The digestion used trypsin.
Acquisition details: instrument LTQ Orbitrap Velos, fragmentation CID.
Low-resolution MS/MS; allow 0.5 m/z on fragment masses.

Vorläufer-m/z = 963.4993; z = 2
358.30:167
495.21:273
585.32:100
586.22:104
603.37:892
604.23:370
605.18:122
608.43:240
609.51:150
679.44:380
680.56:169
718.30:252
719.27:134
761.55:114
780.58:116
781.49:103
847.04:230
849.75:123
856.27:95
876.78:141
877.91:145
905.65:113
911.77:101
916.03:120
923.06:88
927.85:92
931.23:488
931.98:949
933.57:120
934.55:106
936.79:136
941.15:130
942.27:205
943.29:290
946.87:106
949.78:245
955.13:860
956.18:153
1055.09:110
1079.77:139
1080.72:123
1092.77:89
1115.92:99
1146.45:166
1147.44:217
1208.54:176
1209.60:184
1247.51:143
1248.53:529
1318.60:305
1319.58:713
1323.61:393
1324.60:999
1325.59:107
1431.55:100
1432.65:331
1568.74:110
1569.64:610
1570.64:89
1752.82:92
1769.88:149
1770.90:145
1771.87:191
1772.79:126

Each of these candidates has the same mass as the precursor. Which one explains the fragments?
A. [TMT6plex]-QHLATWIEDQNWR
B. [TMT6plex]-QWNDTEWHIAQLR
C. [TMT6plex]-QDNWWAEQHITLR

Best fit: A

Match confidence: 99%
Fragment ions:
y4 603.37
b9 1323.61
b4 679.44
y4 M+1 604.23
y10 1318.60
b2 495.21
y5 718.30
b3 608.43
b8 1208.54
b4 M+1 680.56
b1 358.30
y8 1146.45
y9 1247.51
b7 1079.77
y5 M+1 719.27
b5 780.58
y12 1568.74
y4-NH3 586.22
y11 1431.55
y4-H2O 585.32